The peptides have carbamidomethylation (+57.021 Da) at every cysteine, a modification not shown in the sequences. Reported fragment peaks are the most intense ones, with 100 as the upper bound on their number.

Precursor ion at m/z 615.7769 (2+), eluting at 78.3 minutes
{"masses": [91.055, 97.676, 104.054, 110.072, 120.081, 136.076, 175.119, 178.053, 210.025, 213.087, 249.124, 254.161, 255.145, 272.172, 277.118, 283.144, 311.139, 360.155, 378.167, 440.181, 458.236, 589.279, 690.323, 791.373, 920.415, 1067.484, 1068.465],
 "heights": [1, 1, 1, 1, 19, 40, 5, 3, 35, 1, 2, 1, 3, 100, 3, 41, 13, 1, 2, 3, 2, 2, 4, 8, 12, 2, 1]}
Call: YFETTMADPR, probability 99%
Modifications: none
Theoretical neutral mass: 1229.5387 Da
Bonds covered: 8 of 9
Source protein: Kinteoplast poly(A) polymerase complex 1 subunit (LtaPh_3228700, A0A640KPE5)
Assigned peaks: 104.054 [immonium M] | 120.081 [immonium F] | 136.076 [immonium Y] | 175.119 [y1] | 213.087 [int DP] | 249.124 [int FE-CO] | 254.161 [y2-H2O] | 255.145 [y2-NH3] | 272.172 [y2] | 277.118 [int FE] | 283.144 [a2] | 311.139 [b2] | 360.155 [int FET-H2O] | 378.167 [int FET] | 440.181 [b3] | 458.236 [y4] | 589.279 [y5] | 690.323 [y6] | 791.373 [y7] | 920.415 [y8] | 1067.484 [y9]

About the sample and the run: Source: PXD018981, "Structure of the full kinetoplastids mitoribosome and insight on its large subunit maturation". Organisms in this study: Leishmania tarentolae and Trypanosoma cruzi cruzi. enzyme=trypsin. Fragmentation: HCD; instrument: Q Exactive.